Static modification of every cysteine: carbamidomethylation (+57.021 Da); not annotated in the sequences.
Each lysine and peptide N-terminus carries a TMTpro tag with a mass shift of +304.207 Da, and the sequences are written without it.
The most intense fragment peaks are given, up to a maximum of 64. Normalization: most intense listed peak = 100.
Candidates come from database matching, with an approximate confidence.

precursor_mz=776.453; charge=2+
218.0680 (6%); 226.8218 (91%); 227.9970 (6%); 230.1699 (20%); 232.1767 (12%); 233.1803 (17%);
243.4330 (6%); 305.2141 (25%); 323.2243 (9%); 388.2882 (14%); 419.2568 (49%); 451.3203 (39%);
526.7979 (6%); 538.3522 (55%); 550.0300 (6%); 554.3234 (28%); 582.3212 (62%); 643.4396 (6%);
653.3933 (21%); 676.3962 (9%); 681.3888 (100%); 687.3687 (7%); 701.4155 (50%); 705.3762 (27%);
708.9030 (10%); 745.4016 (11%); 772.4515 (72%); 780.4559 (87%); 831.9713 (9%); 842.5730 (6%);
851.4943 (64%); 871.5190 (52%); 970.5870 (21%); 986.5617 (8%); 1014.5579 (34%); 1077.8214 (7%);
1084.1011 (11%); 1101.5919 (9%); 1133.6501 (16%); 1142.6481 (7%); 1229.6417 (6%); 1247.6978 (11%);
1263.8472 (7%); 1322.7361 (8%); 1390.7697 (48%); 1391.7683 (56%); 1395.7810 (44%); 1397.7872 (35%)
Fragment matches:
451.3203 y(1)
538.3522 y(2)
701.4155 y(3)
772.4515 y(4)
871.5190 y(5)
970.5870 y(6)
1133.6501 y(7)
419.2568 b(1)
582.3212 b(2)
681.3888 b(3)
780.4559 b(4)
851.4943 b(5)
1014.5579 b(6)
1101.5919 b(7)
554.3234 a(2)
653.3933 a(3)
986.5617 a(6)
305.2141 intact tag
Sequence: NYVVAYSK [99%]
Chemical formula: C60[13C]14H116N12[15N]4O19
Explained intensity: 61%
Bond coverage: 7 of 7
Protein: Uncharacterized protein (Bd2534, Q6MK76)
Protein's organism: Bdellovibrio bacteriovorus

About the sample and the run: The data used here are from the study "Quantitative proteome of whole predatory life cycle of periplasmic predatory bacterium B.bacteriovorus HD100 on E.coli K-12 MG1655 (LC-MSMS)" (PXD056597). Sample: Bdellovibrio bacteriovorus HD100. Sample conditions: strain: HD100 and K-12 MG1655; material: cell pellet; genotype: wild type; medium: Ca/HEPES buffer. Protease used: trypsin. Note that the instrument was Orbitrap Fusion Lumos.